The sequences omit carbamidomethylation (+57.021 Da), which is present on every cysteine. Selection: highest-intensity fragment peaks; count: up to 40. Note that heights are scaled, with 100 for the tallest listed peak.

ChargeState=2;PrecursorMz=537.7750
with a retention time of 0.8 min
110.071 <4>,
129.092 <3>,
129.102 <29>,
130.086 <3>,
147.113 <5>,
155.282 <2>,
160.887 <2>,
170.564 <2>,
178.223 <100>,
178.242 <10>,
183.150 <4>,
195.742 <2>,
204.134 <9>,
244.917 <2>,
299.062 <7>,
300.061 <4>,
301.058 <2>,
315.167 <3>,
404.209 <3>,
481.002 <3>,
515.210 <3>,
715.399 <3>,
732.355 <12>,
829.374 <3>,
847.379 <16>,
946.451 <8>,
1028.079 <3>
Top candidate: KVDGPSSAEGK
Confidence: 99%
Modified residues: none
Formula: C44H75N13O18
Theoretical neutral mass: 1073.5353 Da
Explained intensity: 37%
Cleavages seen: 6 of 10
Neutral mass: 1073.535 Da
Termini: one end was not made by the enzyme
Stretches of unproven order: G4-S7, A8-E9
Interpreted peaks:
* 129.102 = y1-H2O
* 847.379 = y9
* 732.355 = y8
* 204.134 = y2
* 946.451 = y10
* 147.113 = y1
* 315.167 = y3-H2O
* 829.374 = y9-H2O
* 404.209 = y4
* 130.086 = y1-NH3

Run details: Organism of origin: Arabidopsis thaliana. Sample conditions: strain: Col-0; method: IP-MS, 140 min gradient, Orbitrap. Proteins were proteolysed with trypsin. Fragmented using HCD.